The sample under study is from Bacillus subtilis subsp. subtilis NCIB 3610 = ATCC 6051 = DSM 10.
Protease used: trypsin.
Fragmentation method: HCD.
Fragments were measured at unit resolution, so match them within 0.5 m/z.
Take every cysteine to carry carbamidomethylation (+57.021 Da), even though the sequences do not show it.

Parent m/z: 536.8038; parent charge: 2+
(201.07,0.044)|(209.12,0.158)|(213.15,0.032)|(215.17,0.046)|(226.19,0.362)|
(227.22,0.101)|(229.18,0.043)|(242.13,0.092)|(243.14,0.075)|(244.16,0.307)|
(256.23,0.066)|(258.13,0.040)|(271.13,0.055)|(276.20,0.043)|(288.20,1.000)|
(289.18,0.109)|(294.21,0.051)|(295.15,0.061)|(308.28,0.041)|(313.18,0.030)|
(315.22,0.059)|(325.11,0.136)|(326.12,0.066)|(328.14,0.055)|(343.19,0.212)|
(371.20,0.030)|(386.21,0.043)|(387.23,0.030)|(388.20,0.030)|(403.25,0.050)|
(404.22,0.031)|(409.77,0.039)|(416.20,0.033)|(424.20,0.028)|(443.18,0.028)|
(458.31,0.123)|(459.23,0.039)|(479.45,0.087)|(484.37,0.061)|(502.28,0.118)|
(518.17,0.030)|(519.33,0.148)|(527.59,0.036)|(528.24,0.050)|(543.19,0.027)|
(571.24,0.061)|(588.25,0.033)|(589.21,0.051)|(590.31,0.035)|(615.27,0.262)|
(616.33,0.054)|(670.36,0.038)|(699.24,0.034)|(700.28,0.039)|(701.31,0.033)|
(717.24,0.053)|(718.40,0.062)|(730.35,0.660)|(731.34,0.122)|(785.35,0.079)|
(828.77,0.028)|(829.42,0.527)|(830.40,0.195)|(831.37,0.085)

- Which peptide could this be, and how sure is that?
  DKVDIVDLR [secure, 99%]

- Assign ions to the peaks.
  288.20 y2, 403.25 y3, 502.28 y4, 615.27 y5, 730.35 y6, 829.42 y7, 479.45 y8++, 244.16 b2, 343.19 b3, 458.31 b4, 571.24 b5, 670.36 b6, 785.35 b7, 271.13 y2-NH3, 386.21 y3-NH3, 484.37 y4-H2O, 226.19 b2-H2O, 325.11 b3-H2O, 315.22 a3, 459.23 b4 isotope, 616.33 y5 isotope, 731.34 y6 isotope, 830.40 y7 isotope

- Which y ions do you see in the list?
  y2, y3, y4, y5, y6, y7 and y8.

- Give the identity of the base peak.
  m/z 288.20 is labelled y2, which refers to the last 2 residues (LR), charge 1+.

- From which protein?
  Phosphate import ATP-binding protein PstB 1 (pstB1, P46342), residues 85 to 93.

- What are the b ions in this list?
  b2, b3, b4, b5, b6 and b7.